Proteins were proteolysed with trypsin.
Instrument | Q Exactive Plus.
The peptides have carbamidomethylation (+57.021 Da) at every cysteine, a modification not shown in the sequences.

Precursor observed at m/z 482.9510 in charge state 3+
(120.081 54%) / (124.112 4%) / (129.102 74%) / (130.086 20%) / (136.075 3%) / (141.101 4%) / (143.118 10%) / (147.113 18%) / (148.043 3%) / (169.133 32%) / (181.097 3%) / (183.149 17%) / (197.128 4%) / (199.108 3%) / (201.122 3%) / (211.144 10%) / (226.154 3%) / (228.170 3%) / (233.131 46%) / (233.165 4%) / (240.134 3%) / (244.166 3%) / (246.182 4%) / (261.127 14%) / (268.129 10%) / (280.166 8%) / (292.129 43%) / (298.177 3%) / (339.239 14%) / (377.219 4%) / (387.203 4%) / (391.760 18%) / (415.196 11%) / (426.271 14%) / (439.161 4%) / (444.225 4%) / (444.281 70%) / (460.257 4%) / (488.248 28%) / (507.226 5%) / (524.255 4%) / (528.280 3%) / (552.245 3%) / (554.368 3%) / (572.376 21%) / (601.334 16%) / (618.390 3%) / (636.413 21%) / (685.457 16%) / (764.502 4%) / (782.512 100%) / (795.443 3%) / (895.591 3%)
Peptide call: M[Oxidation]LSGFIPLKPTVK (prob. 99%)
PTMs: oxidation on M1
Chemical formula: C68H115N15O17S
Error: -0.3 ppm
Bonds covered: 8 of 12
Residues the ladder does not order: M1-L2, S3-F5, P10-T11
Peak labels: 120.081 [Imm-F], 129.102 [y(1)-H2O], 130.086 [y(1)-NH3], 147.113 [y(1)], 181.097 [int(PT-H2O)], 183.149 [int(IP-CO)], 197.128 [b(2)-CH4SO], 199.108 [int(PT)], 201.122 [int(LS)], 211.144 [int(IP)], 226.154 [int(KP)], 228.170 [y(2)-H2O], 233.131 [a(2)], 246.182 [y(2)], 261.127 [b(2)], 280.166 [int(PTV-H2O)], 292.129 [int(SGF)], 298.177 [int(PTV)], 339.239 [int(PLK)], 391.760 [y(7)²⁺], 426.271 [y(4)-H2O], 444.281 [y(4)], 488.248 [b(5)-CH4SO], 524.255 [a(5)], 552.245 [b(5)], 554.368 [y(5)-H2O], 572.376 [y(5)], 601.334 [b(11)²⁺], 685.457 [y(6)], 764.502 [y(7)-H2O], 782.512 [y(7)], 895.591 [y(8)]